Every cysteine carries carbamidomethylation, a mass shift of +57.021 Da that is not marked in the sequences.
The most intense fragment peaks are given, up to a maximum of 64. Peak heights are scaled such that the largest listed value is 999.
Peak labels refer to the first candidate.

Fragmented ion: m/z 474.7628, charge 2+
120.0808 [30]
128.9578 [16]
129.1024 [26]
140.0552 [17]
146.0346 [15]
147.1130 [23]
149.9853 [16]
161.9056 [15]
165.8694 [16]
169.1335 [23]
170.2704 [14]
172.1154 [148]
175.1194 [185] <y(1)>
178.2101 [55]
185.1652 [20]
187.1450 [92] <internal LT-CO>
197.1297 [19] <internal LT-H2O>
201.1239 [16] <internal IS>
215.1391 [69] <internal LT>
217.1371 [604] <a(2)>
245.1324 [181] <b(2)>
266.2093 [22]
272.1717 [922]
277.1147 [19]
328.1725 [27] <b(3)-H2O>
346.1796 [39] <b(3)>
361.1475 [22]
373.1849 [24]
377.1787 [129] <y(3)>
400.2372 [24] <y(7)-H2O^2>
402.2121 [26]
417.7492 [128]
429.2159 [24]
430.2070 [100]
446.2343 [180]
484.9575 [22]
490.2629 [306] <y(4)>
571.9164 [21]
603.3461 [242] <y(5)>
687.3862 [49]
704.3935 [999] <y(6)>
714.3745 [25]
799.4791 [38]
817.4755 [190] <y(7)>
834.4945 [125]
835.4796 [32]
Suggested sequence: MLTLISDR
Match probability: 99%
Precursor mass error: +0.0 ppm
Bond coverage: 6 of 7
Protein: Protein zer-1 homolog (LOC113496123, A0A7E5VSB4)
Residues: 519-526
Observed mass: 947.511 Da
Order not shown by the fragments: S6-D7

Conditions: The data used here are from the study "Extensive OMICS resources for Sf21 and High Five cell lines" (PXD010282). Species listed for the study: Spodoptera frugiperda and Trichoplusia ni. Recorded for this sample: strain: High Five; material: cells; extract: tryptic peptides, high pH reversed-phase prefractionated; method: MaxQuant Andromeda peak list, HCD FTMS. Protease used: trypsin. Where isotope peaks gave a fragment's charge, it was converted to its singly charged m/z.